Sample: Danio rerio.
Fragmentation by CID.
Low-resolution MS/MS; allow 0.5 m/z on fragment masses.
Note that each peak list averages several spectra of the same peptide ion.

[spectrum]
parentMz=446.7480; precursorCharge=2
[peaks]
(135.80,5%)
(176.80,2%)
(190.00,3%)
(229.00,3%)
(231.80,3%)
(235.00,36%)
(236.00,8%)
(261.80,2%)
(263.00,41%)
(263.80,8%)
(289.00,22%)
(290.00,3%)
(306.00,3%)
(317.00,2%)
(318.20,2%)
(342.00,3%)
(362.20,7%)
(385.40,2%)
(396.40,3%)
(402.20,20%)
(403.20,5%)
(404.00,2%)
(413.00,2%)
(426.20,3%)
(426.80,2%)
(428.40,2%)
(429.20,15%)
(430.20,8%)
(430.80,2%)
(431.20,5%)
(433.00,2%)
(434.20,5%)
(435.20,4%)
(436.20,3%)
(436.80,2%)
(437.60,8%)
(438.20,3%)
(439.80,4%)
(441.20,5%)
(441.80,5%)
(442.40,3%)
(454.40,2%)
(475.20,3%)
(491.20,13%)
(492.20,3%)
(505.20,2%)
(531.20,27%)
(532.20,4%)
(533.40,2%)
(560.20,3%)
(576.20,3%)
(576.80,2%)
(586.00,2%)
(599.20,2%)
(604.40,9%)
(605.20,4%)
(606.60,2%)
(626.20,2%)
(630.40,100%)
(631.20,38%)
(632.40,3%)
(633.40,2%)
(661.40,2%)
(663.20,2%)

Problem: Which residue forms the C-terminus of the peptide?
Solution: R, that is, arginine.

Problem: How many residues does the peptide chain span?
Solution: The peptide has 8 residues.

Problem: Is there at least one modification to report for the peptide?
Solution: No modification to report.

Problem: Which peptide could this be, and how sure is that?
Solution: YVVEIGGR
Reliability: 98%

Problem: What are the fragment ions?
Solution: 630.40 y6, 263.00 b2, 235.00 a2, 531.20 y5, 289.00 y3, 402.20 y4, 491.20 b4, 604.40 b5, 362.20 b3, 403.20 y4 isotope, 532.20 y5 isotope, 492.20 b4 isotope, 661.40 b6